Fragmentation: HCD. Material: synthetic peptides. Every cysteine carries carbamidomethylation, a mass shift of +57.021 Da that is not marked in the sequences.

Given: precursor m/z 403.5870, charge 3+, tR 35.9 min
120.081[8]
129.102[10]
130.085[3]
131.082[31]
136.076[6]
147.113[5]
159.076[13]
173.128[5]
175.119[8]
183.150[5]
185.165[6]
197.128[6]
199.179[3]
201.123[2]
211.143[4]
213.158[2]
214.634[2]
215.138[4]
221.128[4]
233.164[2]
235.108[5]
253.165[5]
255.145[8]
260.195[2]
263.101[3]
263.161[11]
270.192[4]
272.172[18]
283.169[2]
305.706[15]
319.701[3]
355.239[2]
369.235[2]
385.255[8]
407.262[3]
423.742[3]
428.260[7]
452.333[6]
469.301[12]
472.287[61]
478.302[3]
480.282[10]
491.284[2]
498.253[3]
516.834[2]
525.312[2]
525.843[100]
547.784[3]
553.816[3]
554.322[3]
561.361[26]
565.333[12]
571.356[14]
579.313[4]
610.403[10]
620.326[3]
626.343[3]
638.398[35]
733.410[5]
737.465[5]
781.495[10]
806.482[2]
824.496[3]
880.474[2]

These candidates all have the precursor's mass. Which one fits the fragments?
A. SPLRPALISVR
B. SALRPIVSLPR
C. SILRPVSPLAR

B (SALRPIVSLPR). Series b and y, matched ions: 2 for A, 18 for B and 3 for C.

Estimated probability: 99%
Annotation: 131.082 a2+ | 159.076 b2+ | 173.128 internal-SL-CO | 175.119 y1+ | 183.150 internal-PI-CO | 185.165 internal-IV-CO | 201.123 internal-SL | 211.143 internal-PI | 213.158 internal-IV | 214.634 b4++ | 255.145 y2-NH3+ | 263.161 b5++ | 270.192 internal-LR | 272.172 y2+ | 319.701 b6++ | 369.235 b7++ | 385.255 y3+ | 428.260 b4+ | 472.287 y4+ | 516.834 y9-H2O++ | 525.312 b5+ | 525.843 y9++ | 561.361 y10++ | 571.356 y5+ | 610.403 a6+ | 638.398 b6+ | 737.465 b7+ | 781.495 y7+ | 806.482 b8-H2O+ | 824.496 b8+